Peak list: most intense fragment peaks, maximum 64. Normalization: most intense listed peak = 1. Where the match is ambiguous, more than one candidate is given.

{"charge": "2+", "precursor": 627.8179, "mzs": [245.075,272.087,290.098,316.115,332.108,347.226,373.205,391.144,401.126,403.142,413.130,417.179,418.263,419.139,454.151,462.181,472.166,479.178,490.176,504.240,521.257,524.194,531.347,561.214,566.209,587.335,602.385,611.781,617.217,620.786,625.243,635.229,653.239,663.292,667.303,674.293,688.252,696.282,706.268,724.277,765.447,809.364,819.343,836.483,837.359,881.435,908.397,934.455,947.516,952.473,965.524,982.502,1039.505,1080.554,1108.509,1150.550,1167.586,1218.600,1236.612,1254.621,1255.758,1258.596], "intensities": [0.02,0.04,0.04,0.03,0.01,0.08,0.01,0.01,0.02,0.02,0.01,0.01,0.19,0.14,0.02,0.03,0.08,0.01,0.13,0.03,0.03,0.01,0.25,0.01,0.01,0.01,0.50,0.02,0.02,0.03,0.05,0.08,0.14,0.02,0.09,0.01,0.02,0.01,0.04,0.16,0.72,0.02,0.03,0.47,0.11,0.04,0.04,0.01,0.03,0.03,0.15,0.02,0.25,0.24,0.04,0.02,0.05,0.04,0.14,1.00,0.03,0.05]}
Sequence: SSDEAYAIAK[+72.0211]K
Match probability: 90%
Also possible: none found
Modifications: lactylation on K10 | Formula: C54H87N13O21 | Calculated monoisotopic mass: 1253.6139 Da | Precursor error: +5.8 ppm | Bonds covered: 10 of 10 | Taxon: Mus musculus | Residues the ladder does not order: none
Assigned peaks: int. DE = 245.075, b3-H2O = 272.087, b3 = 290.098, int. DEA = 316.115, int. SDE = 332.108, y2 = 347.226, a4 = 391.144, b4-H2O = 401.126, int. SDEA = 403.142, y3 = 418.263, b4 = 419.139, a5 = 462.181, b5-H2O = 472.166, int. DEAY = 479.178, b5 = 490.176, y4 = 531.347, y5 = 602.385, a6 = 625.243, b6-H2O = 635.229, b6 = 653.239, a7 = 696.282, b7-H2O = 706.268, b7 = 724.277, y6 = 765.447, a8 = 809.364, b8-H2O = 819.343, y7 = 836.483, b8 = 837.359, b9 = 908.397, y8-H2O = 947.516, y8 = 965.524, y9 = 1080.554, b10 = 1108.509, y10-NH3 = 1150.550, y10 = 1167.586, p = 1254.621

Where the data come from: The material is from Mus musculus. The sample: material: kidney. Peptides were produced with trypsin as the protease. Spectra from timsTOF Pro. These are deconvoluted peaks, so an ion of higher charge, the precursor included, can appear at its 1+ m/z.